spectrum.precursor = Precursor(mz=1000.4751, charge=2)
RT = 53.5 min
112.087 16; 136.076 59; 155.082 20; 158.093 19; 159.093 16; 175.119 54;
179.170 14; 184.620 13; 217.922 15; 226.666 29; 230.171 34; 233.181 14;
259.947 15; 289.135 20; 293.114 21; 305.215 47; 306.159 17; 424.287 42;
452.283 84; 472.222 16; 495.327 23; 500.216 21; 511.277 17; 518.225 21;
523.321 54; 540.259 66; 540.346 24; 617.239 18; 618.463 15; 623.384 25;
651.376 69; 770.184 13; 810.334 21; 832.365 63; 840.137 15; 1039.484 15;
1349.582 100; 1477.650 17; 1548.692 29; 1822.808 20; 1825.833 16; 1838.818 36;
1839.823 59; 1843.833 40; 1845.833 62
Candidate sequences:
- (tmtpro)-FAQPGSFEYEYAMR (almost certain)
PTMs: a TMTpro tag on the N-terminus; Elemental formula: C86[13C]7H131N19[15N]2O26S; Theoretical neutral mass: 1998.9470 Da; Intensity explained: 62%; Bond coverage: 7 of 13; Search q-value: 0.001; Source protein: Non-POU domain-containing octamer-binding protein (NONO, Q15233); Residues: 257-270; Taxon: Homo sapiens
Matched peaks:
112.087	imm R-NH3
136.076	imm Y
155.082	int. PG
158.093	y1-NH3
175.119	y1
289.135	y2-NH3
293.114	int. EY
305.215	tag ion
306.159	y2
424.287	a1
452.283	b1
495.327	a2
518.225	int. PGSFE
523.321	b2
540.259	y4
623.384	a3
651.376	b3
832.365	y6
1349.582	y11
1477.650	y12
1548.692	y13
1825.833	b13

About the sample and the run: The origin of the sample is Homo sapiens. The sample: strain: LNCaP; material: nuclear lysate. The sample was digested using trypsin. Instrument: Orbitrap Exploris 480; fragmentation: HCD.